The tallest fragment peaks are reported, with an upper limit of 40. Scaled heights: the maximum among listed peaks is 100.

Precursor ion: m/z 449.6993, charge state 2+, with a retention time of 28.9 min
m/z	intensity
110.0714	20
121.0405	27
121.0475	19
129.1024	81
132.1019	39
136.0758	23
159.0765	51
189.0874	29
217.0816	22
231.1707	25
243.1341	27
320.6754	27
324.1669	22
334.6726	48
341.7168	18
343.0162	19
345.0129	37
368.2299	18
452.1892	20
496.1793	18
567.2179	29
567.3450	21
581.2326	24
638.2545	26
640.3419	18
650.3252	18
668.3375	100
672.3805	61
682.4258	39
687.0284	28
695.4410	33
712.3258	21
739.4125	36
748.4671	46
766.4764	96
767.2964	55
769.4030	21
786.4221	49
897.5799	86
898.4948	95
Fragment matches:
132.1019  y1 +L
712.3258  y7
496.1793  b5
567.2179  b6 +A
638.2545  b7 +A
767.2964  b8 +E
243.1341  y2-H2O
159.0765  a2
110.0714  Imm-H
Sequence: DADGHAAEL
Posterior probability: 99%
Modified residues: none; Chemical formula: C36H55N11O16; Error: +1.4 ppm; Explained intensity: 19%; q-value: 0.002; Precursor neutral mass: 897.384 Da; Residues the ladder does not order: D1-A2, D3-H5

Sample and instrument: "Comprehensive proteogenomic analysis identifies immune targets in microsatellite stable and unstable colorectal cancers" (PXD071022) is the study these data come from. Derived from Homo sapiens. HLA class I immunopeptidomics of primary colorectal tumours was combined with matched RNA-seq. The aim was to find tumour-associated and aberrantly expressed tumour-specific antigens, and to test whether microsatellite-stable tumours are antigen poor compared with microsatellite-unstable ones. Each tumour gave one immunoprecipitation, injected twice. Sample conditions: material: primary tumor tissue (large intestine); clinical group: colorectal adenocarcinoma; extract: HLA class I peptides (W6/32 immunoprecipitation). Protease digestion: not performed. Instrument = Orbitrap Ascend.